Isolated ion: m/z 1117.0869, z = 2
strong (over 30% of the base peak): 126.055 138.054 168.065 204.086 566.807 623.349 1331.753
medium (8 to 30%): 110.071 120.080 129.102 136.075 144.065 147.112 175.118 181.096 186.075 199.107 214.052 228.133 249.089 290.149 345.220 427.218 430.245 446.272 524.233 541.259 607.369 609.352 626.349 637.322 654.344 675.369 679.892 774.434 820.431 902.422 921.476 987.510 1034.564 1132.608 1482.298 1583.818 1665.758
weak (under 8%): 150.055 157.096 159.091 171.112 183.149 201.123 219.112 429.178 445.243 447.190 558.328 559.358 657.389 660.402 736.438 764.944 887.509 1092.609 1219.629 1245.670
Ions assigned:
147.112	y1 +K
675.369	y6
774.434	y7 +V
887.509	y8 +I
1331.753	y12
249.089	b2 +TM(ox)
447.190	b4 +PT
902.422	b8
129.102	y1-H2O
429.178	b4-H2O
120.080	imm(F)
Assignment: TM(ox)PTLDNIPFSLIVSQDVVK (probable, 90%)
Chemical formula: C100H165N23O32S | Precursor mass error: -5.3 ppm | Explained intensity: 18%

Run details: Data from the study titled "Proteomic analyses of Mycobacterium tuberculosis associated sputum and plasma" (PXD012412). Organisms in this study: Mycobacterium tuberculosis and Homo sapiens. Sample conditions: extract: FASP tryptic digest. The digest was prepared with trypsin. Instrument = Q Exactive; fragmentation = HCD.